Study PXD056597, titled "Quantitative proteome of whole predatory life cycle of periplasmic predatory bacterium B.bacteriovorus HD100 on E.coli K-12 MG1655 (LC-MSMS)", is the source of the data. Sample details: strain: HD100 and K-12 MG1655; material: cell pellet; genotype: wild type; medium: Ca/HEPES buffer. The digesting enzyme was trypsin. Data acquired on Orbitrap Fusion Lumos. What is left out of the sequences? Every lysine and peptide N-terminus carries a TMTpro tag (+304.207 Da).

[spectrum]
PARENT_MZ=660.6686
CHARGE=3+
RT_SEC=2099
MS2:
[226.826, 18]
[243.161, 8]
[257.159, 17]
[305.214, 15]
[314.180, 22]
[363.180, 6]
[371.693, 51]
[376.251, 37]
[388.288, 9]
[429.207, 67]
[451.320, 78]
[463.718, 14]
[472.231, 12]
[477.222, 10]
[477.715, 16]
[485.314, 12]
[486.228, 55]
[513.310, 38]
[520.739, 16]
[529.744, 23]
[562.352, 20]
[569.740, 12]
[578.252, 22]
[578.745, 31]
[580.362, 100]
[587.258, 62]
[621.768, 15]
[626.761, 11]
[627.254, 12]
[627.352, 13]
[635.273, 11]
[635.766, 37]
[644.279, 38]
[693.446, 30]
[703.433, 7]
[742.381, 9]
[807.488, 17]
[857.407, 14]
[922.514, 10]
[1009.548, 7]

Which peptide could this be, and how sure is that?
- AHNDDNSDNLEK (99%)

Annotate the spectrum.
y2 = 580.362 | y1 = 451.320 | b5++ = 429.207 | b8++ = 587.258 | b6++ = 486.228 | b4++ = 371.693 | b9++ = 644.279 | b2 = 513.310 | b1 = 376.251 | b9-NH3++ = 635.766 | b8-NH3++ = 578.745 | y3 = 693.446 | b7++ = 529.744 | b3++ = 314.180 | b8-H2O++ = 578.252 | y2-H2O = 562.352 | y4 = 807.488 | b2++ = 257.159 | b7-H2O++ = 520.739 | b6-NH3++ = 477.715 | intact tag = 305.214 | b5 = 857.407 | b3 = 627.352 | a2 = 485.314 | b9-H2O++ = 635.273 | y5 = 922.514 | b6-H2O++ = 477.222 | b4 = 742.381 | y6 = 1009.548 | b4-NH3++ = 363.180

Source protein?
diguanylate cyclase (Bd0742, Q6MPU8), residues 12 to 23.